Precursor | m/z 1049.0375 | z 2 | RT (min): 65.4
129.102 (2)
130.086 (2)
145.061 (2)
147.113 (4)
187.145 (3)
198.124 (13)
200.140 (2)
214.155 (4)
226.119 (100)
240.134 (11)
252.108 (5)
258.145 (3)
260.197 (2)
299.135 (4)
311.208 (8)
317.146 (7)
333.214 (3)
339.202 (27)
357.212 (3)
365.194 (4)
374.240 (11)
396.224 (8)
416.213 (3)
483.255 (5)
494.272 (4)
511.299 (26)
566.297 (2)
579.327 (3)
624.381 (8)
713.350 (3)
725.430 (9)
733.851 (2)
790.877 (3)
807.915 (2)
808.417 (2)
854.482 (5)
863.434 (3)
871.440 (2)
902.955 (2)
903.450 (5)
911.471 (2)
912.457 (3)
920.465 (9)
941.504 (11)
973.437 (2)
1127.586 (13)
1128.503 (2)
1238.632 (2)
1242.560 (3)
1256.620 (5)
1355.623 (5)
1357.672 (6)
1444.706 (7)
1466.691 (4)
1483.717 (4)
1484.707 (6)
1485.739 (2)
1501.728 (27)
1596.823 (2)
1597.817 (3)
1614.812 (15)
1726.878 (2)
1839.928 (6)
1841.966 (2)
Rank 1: [+43.0058]-TIPQIGSTEWSETLHNLK
Chance of being right: 0.99
Chemical formula: C92H145N25O31
Theoretical neutral mass: 2096.0538 Da
Precursor error: +3.2 ppm
Intensity explained: 80%
Protein match: S-methyl-5'-thioadenosine phosphorylase (MTAP, Q13126)
Position in protein: 254-271
Protein's organism: Homo sapiens
Peak labels: y1-H2O = 129.102, y1-NH3 = 130.086, b1 = 145.061, y1 = 147.113, PQ-CO internal = 198.124, PQ internal = 226.119, b2-H2O = 240.134, HN internal = 252.108, b2 = 258.145, y2 = 260.197, IPQ internal = 339.202, y3-NH3 = 357.212, LHN internal = 365.194, y3 = 374.240, PQIG internal = 396.224, b4 = 483.255, y4-NH3 = 494.272, y4 = 511.299, y5 = 624.381, y6 = 725.430, y14++ = 807.915, y14++ isotope = 808.417, y15-NH3++ = 863.434, y16++ = 920.465, y8 = 941.504, y9 = 1127.586, y10 = 1256.620, b12-NH3 = 1355.623, y11 = 1357.672, y12 = 1444.706, y13-H2O = 1483.717, y13-NH3 = 1484.707, y13 = 1501.728, y14 = 1614.812, y16 = 1839.928

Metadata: Derived from Homo sapiens. Recorded for this sample: clinical group: histologically normal; time: adult; material: monocytes; extract: basic reversed-phase peptide fractionation; method: basic reversed-phase fractionation, LTQ Orbitrap Elite; fraction: 23. Note that fragmentation was by HCD.